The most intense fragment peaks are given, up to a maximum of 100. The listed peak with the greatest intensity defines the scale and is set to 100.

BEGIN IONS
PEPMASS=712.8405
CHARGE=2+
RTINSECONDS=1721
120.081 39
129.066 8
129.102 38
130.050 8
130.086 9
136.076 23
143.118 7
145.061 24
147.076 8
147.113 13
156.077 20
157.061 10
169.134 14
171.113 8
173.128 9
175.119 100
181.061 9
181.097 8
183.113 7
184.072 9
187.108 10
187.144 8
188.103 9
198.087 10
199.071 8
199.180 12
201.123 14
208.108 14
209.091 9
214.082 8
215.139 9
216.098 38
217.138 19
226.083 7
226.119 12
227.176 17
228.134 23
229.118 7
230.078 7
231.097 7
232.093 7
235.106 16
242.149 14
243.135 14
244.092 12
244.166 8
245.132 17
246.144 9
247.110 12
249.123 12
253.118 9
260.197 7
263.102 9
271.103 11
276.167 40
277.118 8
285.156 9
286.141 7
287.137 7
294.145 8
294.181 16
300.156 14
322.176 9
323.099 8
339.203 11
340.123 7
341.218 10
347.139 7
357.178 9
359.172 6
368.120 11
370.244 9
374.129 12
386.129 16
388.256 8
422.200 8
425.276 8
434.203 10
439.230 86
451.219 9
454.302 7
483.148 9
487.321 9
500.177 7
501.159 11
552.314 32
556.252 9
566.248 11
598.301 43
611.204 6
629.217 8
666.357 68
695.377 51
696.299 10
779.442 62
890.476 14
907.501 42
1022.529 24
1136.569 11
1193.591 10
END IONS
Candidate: SGSGNDQLNIYTR (firm)
Modified residues: none
Formula: C58H93N19O23
Calculated monoisotopic mass: 1423.6692 Da
Error: -1.9 ppm
Cleavages seen: 11 of 12
Protein match: Meprin A subunit beta (Mep1b, Q61847)
Taxon: Mus musculus
Measured neutral mass: 1423.666 Da
Termini: one end was not made by the enzyme
Stretches of unproven order: S1-G2
Peak identities:
ion	m/z
y1	175.119
y2	276.167
y3	439.230
y4	552.314
y5	666.357
y6	779.442
y7	907.501
y8	1022.529
y9	1136.569
y10	1193.591
b2	145.061
b3	232.093
y3-NH3	422.200
y7-NH3	890.476
b3-H2O	214.082
b4-H2O	271.103
b5-NH3	386.129
b6-H2O	500.177
b6-NH3	501.159
b7-NH3	629.217
internal-LNI	341.218
internal-DQL	357.178
internal-SGND	374.129
immonium Y	136.076

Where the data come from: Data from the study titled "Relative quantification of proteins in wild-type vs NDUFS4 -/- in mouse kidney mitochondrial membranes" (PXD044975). This sample is of Mus musculus origin. Conditions of this sample: material: kidney mitochondrial membranes; genotype: Ndufs4 knockout (-/-); health: Leigh syndrome model; time: age 4-5 weeks. Protein digestion was performed with trypsin. Spectra were acquired by HCD fragmentation; the instrument was Q Exactive HF.